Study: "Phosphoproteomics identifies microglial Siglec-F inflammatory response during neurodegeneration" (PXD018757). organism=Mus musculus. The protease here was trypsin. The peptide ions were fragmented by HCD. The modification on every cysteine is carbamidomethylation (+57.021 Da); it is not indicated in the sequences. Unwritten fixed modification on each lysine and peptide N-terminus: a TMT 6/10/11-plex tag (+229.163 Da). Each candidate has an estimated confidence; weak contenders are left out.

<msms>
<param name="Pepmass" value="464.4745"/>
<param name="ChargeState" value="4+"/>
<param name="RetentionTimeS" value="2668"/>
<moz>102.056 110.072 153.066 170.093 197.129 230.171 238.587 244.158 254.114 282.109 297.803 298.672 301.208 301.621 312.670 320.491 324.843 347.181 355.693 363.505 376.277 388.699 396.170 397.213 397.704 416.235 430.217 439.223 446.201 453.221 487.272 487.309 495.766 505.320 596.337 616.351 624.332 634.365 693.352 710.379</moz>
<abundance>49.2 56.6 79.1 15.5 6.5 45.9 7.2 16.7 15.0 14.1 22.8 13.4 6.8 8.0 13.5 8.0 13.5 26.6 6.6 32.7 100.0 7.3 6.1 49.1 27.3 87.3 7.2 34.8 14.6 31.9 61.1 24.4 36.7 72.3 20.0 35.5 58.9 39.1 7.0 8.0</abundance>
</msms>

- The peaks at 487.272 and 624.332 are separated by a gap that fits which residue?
  Spacing 137.060 -> histidine (H), residue mass 137.059.

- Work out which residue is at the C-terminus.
  Residue: lysine (K).

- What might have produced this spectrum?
  1. AEGHS[Phospho]RLHDS[Phospho]K 98%

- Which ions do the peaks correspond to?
  102.056: imm E, 110.072: imm H, 230.171: tag ion, 301.208: b1, 312.670: b4^2+, 347.181: b5-H3PO4^2+, 376.277: y1, 396.170: b5^2+, 487.272: b3, 596.337: a4, 624.332: b4, 693.352: b5-H3PO4

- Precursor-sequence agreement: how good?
  +5.2 ppm, based on a calculated m/z of 464.4721.

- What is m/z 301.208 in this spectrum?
  At m/z 301.208: b1, corresponding to the first residue (A), charge 1+.

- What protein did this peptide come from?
  Nuclear receptor coactivator 2 (Ncoa2, Q61026), residues 626 to 636.

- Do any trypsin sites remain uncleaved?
  The count is 1, after R6.